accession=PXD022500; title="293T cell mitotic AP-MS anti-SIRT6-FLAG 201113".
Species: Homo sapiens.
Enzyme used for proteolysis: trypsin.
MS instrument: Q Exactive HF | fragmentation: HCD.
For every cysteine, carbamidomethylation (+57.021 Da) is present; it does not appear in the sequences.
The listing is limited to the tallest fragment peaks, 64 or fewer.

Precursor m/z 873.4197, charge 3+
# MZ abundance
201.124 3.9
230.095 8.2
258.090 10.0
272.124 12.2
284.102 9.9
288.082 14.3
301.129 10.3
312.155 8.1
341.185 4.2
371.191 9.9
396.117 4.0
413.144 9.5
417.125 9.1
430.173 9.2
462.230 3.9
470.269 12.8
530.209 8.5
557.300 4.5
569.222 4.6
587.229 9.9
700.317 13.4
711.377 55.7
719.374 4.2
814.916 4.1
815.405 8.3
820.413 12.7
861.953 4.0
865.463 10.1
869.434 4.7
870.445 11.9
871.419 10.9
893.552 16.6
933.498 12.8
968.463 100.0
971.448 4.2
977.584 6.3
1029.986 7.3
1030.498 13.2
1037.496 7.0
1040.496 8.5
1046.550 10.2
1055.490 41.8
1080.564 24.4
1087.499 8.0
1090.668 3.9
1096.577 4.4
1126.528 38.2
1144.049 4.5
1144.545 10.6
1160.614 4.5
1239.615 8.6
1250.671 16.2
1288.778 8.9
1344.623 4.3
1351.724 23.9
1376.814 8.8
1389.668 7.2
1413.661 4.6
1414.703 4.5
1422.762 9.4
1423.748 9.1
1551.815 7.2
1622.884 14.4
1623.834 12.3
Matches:
1. DGDELGISASLFSSLASPCPGSPTPR, 99%
Formula: C111H176N30O41S; Precursor error: +1.6 ppm; Share of listed intensity explained: 48%; Cleavages seen: 14 of 25; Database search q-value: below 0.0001; Protein: Serine/threonine-protein kinase haspin (HASPIN, Q8TF76); Residues: 158-183; Protein's organism: Homo sapiens; Observed mass: 2617.237 Da; Residues the ladder does not order: D1-D3, S8-F12, P20-G21, P23-R26
Peak labels:
  470.269 y4
  557.300 y5
  711.377 y7
  871.419 y8
  968.463 y9
  1055.490 y10
  1126.528 y11
  1239.615 y12
  1413.661 y14
  288.082 b3
  417.125 b4
  530.209 b5
  587.229 b6
  700.317 b7
  1037.496 y10-H2O
  569.222 b6-H2O
  1040.496 b11-H2O
  201.124 IS internal
  230.095 PC-CO internal
  258.090 PC internal